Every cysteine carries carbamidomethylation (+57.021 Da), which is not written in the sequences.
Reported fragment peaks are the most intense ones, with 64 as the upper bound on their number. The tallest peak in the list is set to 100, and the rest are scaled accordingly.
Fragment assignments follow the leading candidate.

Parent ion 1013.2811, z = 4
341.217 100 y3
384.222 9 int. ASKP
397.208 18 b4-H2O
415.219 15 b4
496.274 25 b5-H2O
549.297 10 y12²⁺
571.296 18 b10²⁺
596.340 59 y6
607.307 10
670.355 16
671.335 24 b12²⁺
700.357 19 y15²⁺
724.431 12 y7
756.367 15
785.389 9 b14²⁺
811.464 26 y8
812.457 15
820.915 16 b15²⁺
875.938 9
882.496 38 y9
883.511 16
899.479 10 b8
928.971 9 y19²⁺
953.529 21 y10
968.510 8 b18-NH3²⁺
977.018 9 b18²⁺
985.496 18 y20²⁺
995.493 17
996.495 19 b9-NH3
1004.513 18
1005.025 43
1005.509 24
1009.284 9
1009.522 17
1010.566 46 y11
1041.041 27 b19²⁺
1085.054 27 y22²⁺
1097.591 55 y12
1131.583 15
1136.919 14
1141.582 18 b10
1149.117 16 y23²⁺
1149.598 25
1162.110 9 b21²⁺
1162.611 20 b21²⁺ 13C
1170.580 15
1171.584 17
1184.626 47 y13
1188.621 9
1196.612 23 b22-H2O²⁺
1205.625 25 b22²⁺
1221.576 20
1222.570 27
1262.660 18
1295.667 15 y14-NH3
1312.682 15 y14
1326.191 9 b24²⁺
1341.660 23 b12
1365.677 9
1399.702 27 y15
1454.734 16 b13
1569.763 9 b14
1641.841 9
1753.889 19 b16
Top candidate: AIETVEKQNQAEIDALKAQIESLQSQSSGAASKPSAPPK (prob. 99%)
Chemical formula: C172H289N49O63
Theoretical neutral mass: 4049.0917 Da
Precursor error: +0.9 ppm
Share of listed intensity explained: 71%
Bond coverage: 25 of 38
Observed mass: 4049.095 Da
Stretches of unproven order: A1-T4, V5-Q8, N9-Q10, A11-E12, L23-Q24, P34-A36, P37-K39

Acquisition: Sample from Phaeodactylum tricornutum. Experimental condition: material: cells. The proteins underwent trypsin digestion. Data acquired on Q Exactive Plus.